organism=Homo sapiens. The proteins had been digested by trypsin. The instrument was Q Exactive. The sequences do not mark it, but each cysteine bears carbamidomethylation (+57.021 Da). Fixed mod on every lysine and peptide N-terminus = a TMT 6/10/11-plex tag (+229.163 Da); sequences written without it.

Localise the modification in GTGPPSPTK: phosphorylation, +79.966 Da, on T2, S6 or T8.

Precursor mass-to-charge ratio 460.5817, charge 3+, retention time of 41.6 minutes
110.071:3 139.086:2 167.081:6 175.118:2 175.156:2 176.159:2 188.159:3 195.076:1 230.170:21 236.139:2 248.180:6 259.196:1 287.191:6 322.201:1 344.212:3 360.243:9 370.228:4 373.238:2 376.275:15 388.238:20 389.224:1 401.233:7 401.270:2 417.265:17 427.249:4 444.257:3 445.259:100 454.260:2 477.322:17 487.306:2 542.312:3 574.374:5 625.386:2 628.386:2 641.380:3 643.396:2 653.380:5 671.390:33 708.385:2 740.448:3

The peptide is GTGPPS(+79.97)PTK; the site is S6. S6, not T8, is consistent with y(2) at 477.322 and y(3) at 574.374. Supporting ion data: b(2) at 388.238, b(3) at 445.259 and b(4) at 542.312. Fit: S6, not T2.

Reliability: 99%
Assignments: 445.259 b(3); 230.170 intact tag; 388.238 b(2); 417.265 a(3); 477.322 y(2); 376.275 y(1); 360.243 a(2); 287.191 b(1); 574.374 y(3); 427.249 b(3)-H2O; 370.228 b(2)-H2O; 542.312 b(4); 740.448 y(5)-H3PO4; 708.385 b(6)-H3PO4; 643.396 y(4)-H3PO4; 322.201 y(4)-H3PO4^2+; 259.196 a(1)